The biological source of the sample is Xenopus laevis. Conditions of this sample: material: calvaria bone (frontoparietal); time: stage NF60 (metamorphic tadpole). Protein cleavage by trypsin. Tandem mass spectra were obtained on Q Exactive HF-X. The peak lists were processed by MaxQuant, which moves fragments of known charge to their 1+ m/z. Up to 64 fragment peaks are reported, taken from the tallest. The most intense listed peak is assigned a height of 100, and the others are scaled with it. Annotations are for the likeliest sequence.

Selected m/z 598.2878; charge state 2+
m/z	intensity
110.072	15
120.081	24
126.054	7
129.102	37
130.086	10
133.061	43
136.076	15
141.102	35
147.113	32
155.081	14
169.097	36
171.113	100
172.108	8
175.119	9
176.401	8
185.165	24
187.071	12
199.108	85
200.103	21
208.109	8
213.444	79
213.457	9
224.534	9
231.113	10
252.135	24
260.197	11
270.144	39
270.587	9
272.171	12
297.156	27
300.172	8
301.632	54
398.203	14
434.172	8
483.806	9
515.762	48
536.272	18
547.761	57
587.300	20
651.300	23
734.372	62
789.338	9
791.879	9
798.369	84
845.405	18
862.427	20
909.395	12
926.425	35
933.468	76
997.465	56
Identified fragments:
imm(F) 120.081
y1-H2O 129.102
y1-NH3 130.086
int PA-CO 141.102
y1 147.113
int PA 169.097
a2 171.113
int AQ-CO 172.108
b2 199.108
int AQ 200.103
b3-H2O 252.135
y2 260.197
b3 270.144
int PAQ 297.156
b4 398.203
y9-CH4SO++ 515.762
y4 536.272
y9++ 547.761
y5-CH4SO 587.300
y5 651.300
y6-CH4SO 734.372
b7 789.338
y6 798.369
y7-CH4SO 862.427
y7-NH3 909.395
y7 926.425
y8-CH4SO 933.468
y8 997.465
Interpretation: TPAQFDEM(ox)IK
How sure: 99%
Formula: C52H82N12O18S
Error: +1.6 ppm
Bonds covered: 9 of 9
Measured neutral mass: 1194.561 Da
Residues the ladder does not order: none